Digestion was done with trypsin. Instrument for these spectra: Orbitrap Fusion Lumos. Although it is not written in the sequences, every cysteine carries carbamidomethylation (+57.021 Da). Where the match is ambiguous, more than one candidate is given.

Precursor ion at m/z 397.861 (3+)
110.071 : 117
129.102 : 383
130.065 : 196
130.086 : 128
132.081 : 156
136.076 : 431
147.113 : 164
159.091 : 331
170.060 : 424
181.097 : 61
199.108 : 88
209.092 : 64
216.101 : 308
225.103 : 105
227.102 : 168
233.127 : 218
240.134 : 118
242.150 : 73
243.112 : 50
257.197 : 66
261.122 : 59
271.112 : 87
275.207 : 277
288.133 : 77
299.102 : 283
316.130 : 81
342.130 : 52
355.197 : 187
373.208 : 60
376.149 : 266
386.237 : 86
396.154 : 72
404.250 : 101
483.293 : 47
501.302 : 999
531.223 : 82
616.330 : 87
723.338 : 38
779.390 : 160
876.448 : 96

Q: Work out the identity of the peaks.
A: 147.113 y1 +K; 275.207 y2 +K; 404.250 y3 +E; 501.302 y4 +P; 616.330 y5 +D; 779.390 y6 +Y; 876.448 y7 +P; 316.130 b2 +WE; 129.102 y1-H2O; 130.086 y1-NH3; 257.197 y2-H2O; 386.237 y3-H2O; 483.293 y4-H2O; 242.150 y4-H2O++; 288.133 a2; 199.108 internal EP-CO; 209.092 internal EP-H2O; 227.102 internal EP; 233.127 internal PY-CO; 261.122 internal PY; 342.130 internal DPE; 355.197 internal PEK; 376.149 internal PYD; 136.076 immonium Y; 159.091 immonium W

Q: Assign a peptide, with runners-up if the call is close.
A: WEPYDPEKK (very strong, 99%)